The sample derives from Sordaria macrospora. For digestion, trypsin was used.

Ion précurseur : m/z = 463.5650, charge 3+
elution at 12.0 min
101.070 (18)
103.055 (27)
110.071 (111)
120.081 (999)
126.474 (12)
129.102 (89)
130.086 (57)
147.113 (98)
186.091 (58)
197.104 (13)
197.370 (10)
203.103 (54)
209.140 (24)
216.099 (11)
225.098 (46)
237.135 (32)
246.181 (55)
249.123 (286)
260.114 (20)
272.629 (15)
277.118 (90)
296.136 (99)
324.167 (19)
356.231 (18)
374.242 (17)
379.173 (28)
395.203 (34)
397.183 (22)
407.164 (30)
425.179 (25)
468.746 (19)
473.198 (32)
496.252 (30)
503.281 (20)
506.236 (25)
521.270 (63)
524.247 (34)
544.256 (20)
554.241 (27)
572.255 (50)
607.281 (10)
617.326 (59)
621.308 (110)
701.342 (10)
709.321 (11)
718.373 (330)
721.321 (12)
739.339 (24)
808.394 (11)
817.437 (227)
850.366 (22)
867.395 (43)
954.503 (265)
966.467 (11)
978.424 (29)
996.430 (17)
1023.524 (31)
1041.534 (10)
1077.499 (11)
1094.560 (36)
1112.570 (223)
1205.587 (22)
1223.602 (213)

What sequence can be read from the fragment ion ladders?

From precursor m/z 463.5650 and charge 3+, the neutral mass comes to 1387.673 Da.

y ladder from the C-terminus, baseline water + proton = 19.018:
y1 147.113: +128.095 = K
y2 246.181: +99.068 = V
y3 374.242: +128.061 = Q
y4 503.281: +129.039 = E
y5 617.326: +114.045 = N
y6 718.373: +101.047 = T
y7 817.437: +99.064 = V
y8 954.503: +137.066 = H
y9 1041.534: +87.031 = S
y10 1112.570: +71.036 = A
MH+ minus the last y ion: 276.11 = a gap that could be E + F

Combined: [276.11]ASHVTNEQVK. These steps give only the mass of each gap.

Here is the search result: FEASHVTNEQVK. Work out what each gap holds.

FE weighs 276.111, for the gap of 276.11.
The peptide's calculated mass is 1387.673 Da.

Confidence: very strong
Explained peaks: {"y1": 147.113, "y2": 246.181, "y3": 374.242, "y4": 503.281, "y5": 617.326, "y6": 718.373, "y7": 817.437, "y8": 954.503, "y9": 1041.534, "y9²⁺": 521.270, "y10": 1112.570, "y11²⁺": 621.308, "b2": 277.118, "y1-H2O": 129.102, "y1-NH3": 130.086, "y3-H2O": 356.231, "y6-NH3": 701.342, "y8-H2O²⁺": 468.746, "y9-H2O": 1023.524, "y10-H2O": 1094.560, "y11-H2O": 1223.602, "b5-H2O": 554.241, "a2": 249.123, "int. SH-CO": 197.104, "int. HV-CO": 209.140, "int. TN": 216.099, "int. SH": 225.098, "int. HV": 237.135, "int. ASH": 296.136, "int. SHV": 324.167, "int. ASHV": 395.203, "int. EASH": 425.179, "int. TNEQ": 473.198, "imm Q": 101.070, "imm H": 110.071, "imm F": 120.081}